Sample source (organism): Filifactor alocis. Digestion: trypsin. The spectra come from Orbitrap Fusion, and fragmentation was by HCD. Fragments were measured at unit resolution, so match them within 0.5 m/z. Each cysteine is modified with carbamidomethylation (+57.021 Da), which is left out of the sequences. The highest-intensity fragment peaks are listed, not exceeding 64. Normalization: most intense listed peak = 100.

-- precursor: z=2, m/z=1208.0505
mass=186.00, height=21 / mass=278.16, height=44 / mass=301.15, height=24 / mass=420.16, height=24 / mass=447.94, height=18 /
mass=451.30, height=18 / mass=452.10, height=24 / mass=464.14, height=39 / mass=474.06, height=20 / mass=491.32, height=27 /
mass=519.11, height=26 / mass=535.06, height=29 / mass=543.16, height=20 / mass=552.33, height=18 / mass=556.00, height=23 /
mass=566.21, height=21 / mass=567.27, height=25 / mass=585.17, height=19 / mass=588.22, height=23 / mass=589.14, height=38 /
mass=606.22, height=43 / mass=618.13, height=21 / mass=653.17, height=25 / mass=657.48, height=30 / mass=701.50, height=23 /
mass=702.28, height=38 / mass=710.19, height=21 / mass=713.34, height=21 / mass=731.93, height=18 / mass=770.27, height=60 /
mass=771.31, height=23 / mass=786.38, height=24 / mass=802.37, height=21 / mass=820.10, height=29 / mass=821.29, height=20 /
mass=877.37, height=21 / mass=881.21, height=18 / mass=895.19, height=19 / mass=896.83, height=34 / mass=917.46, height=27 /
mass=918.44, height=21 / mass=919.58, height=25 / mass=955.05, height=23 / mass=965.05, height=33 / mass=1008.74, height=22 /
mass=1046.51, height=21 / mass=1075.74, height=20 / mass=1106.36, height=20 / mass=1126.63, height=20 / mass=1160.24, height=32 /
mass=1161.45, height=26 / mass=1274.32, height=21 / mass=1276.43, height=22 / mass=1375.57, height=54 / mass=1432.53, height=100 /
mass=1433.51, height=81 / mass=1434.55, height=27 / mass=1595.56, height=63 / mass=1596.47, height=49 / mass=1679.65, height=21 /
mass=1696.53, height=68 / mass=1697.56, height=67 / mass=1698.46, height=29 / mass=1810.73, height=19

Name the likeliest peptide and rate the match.
AAYNADITYGTNNEFGFDYLR
Estimated confidence: 0.99

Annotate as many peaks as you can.
| m/z | ion |
|---|---|
| 278.16 | a3 |
| 420.16 | b4 |
| 451.30 | y3 |
| 474.06 | b5-NH3 |
| 491.32 | b5 |
| 566.21 | y4 |
| 588.22 | b6-H2O |
| 589.14 | b6-NH3 |
| 606.22 | b6 |
| 702.28 | b7-NH3 |
| 713.34 | y5 |
| 770.27 | y6 |
| 771.31 | y6 isotope |
| 802.37 | b8-H2O |
| 820.10 | b8 |
| 917.46 | y7 |
| 1046.51 | y8 |
| 1160.24 | y9 |
| 1274.32 | y10 |
| 1375.57 | y11 |
| 1432.53 | y12 |
| 1433.51 | y12 isotope |
| 1595.56 | y13 |
| 1596.47 | y13 isotope |
| 1679.65 | y14-NH3 |
| 1696.53 | y14 |
| 1697.56 | y14 isotope |

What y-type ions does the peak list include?
y3, y4, y5, y6, y7, y8, y9, y10, y11, y12, y13 and y14.

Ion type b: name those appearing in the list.
b4, b5, b6 and b8.